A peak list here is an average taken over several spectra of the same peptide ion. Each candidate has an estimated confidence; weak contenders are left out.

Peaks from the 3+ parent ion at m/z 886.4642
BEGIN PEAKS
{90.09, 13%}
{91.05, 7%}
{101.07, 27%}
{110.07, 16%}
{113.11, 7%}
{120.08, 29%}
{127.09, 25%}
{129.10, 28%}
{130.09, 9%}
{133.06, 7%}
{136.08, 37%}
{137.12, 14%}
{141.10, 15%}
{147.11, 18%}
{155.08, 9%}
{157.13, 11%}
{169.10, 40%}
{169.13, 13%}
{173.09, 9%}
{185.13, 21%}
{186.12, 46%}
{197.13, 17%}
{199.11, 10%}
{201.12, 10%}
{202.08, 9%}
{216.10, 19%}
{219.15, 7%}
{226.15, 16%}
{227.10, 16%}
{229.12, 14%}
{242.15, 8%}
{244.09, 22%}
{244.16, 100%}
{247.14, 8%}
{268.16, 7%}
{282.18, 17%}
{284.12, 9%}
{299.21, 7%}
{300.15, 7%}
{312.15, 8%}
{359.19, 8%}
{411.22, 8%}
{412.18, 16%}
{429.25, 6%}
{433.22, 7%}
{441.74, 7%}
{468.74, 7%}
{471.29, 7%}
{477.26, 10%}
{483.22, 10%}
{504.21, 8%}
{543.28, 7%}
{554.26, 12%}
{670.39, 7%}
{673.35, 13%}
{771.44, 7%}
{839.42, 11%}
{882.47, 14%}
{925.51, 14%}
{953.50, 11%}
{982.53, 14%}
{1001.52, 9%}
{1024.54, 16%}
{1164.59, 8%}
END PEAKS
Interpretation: ATLK[Carbamidomethyl]PEGQAALDQLYSQLSNLDPK (85%)
Calculated mass: 2656.3708 Da | Bond coverage: 11 of 23 | Protein match: Outer membrane protein A (ompA, P0A910) | Location: 228-251 | Species: Escherichia coli | Order taken from the database: A1-T2, L3-K4, P5-Q8, L11-L14, S16-L18, S19-L21
Identified fragments:
- y_2+, 244.16
- imm. Y, 136.08
- y_1-H2O+, 129.10
- imm. Q, 101.07
- y_1+, 147.11
- int PEGQ, 412.18
- b_10+, 1024.54
- y_2-H2O+, 226.15
- a_9+, 925.51
- b_8+, 882.47
- y_6+, 673.35
- int PEGQAA, 554.26
- b_9+, 953.50
- int PEGQA, 483.22
- b_9++, 477.26
- b_2-H2O+, 155.08
- y_1-NH3+, 130.09
- b_2+, 173.09
- y_9+, 1001.52
- int PEG, 284.12
- y_3+, 359.19
- y_10+, 1164.59
- b_8-NH3++, 433.22
- b_8++, 441.74
- b_3-H2O+, 268.16
- b_9-NH3++, 468.74
- int ALD, 300.15
- b_4+, 471.29

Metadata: Organism: Escherichia coli. Ions fragmented via HCD.